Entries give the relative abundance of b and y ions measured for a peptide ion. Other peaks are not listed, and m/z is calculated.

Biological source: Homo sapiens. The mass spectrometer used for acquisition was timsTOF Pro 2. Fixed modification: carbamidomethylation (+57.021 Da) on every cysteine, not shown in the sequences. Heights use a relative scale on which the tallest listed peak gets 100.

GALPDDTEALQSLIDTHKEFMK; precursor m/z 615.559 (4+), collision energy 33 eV
242.150 40 b3
278.153 32 y2
425.222 32 y3
460.737 32 y7^2
518.250 38 y8^2
554.264 19 y4
574.792 100 y9^2
631.334 88 y10^2
670.304 43 b7
674.850 88 y11^2
682.359 30 y5
738.879 68 y12^2
795.421 39 y13^2
799.347 28 b8
819.418 40 y6
830.940 33 y14^2
870.384 28 b9
895.461 30 y15^2
920.466 30 y7
983.468 27 b10
1035.493 8 y8
1061.012 24 y18^2
1111.527 14 b11
1148.577 20 y9
1261.661 35 y10
1348.693 14 y11

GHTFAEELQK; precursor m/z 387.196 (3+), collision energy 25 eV
296.135 78 b3
388.255 100 y3
443.204 37 b4
514.241 36 b5
517.298 56 y4
643.283 49 b6
646.341 26 y5
717.378 79 y6

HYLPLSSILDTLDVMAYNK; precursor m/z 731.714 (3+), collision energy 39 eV
256.137 89 b4^2
261.156 45 y2
301.130 49 b2
312.679 95 b5^2
414.214 39 b3
424.219 43 y3
456.253 41 b8^2
495.256 73 y4
511.266 30 b4
512.795 56 b9^2
620.832 41 b11^2
624.350 38 b5
626.297 55 y5
711.382 20 b6
725.365 54 y6
734.888 5 b13^2
785.395 48 y14^2
798.414 100 b7
840.392 83 y7
849.942 25 b15^2
911.499 24 b8
953.476 56 y8
1024.583 30 b9
1054.524 37 y9
1139.609 69 b10
1169.551 36 y10
1240.657 23 b11
1282.635 33 y11
1395.719 11 y12
1468.768 29 b13

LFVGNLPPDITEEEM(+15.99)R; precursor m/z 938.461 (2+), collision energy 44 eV
322.154 76 y2
360.228 72 b3
531.293 74 b5
644.377 100 b6
810.330 18 y6
923.414 69 y7
1066.593 9 b10
1135.494 11 y9
1232.546 44 y10
1345.630 44 y11

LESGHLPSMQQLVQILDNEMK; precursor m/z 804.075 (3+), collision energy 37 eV
261.123 21 y4^2
330.166 31 b3
407.196 15 y3
411.211 26 b8^2
476.731 27 b9^2
495.750 14 y8^2
521.239 42 y4
524.246 13 b5
540.761 34 b10^2
545.284 23 y9^2
601.826 29 y10^2
604.790 100 b11^2
636.266 78 y5
637.330 56 b6
661.332 79 b12^2
665.855 26 y11^2
710.866 28 b13^2
734.383 15 b7
749.350 42 y6
774.896 19 b14^2
821.415 11 b8
831.438 31 b15^2
862.434 93 y7
887.447 23 y15^2
887.980 33 b16^2
943.989 22 y16^2
952.456 22 b9
990.492 81 y8
1041.030 17 y18^2
1067.036 13 b19^2
1080.514 40 b10
1084.546 23 y19^2
1089.561 81 y9
1132.556 34 b20^2
1202.645 27 y10
1208.573 17 b11
1321.657 13 b12
1330.703 15 y11
1420.725 9 b13

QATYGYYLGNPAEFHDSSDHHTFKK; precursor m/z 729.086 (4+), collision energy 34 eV
275.208 45 y2
301.151 70 b3
464.214 24 b4
521.235 45 b5
523.324 31 y4
660.383 14 y5
669.813 51 y11^2
684.299 42 b6
743.347 46 y12^2
797.442 68 y6
807.868 72 y13^2
843.387 55 y14^2
847.362 56 b7
891.913 100 y15^2
948.935 64 y16^2
960.446 32 b8
977.446 99 y17^2
1001.434 23 b18^2
1017.468 36 b9
1033.988 77 y18^2
1086.533 33 y9
1115.519 47 y19^2
1131.510 26 b10
1197.051 36 y20^2
1201.560 26 y10
1225.562 30 y21^2
1338.619 25 y11
1485.687 45 y12
1614.729 12 y13

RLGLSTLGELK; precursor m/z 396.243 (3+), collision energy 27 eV
260.197 52 y2
327.214 42 b3
371.235 11 b7^2
389.239 30 y3
440.298 59 b4
446.261 100 y4
459.269 58 y9^2
527.330 35 b5
559.345 57 y5
628.378 40 b6
660.393 67 y6
741.462 25 b7
747.425 34 y7
798.483 38 b8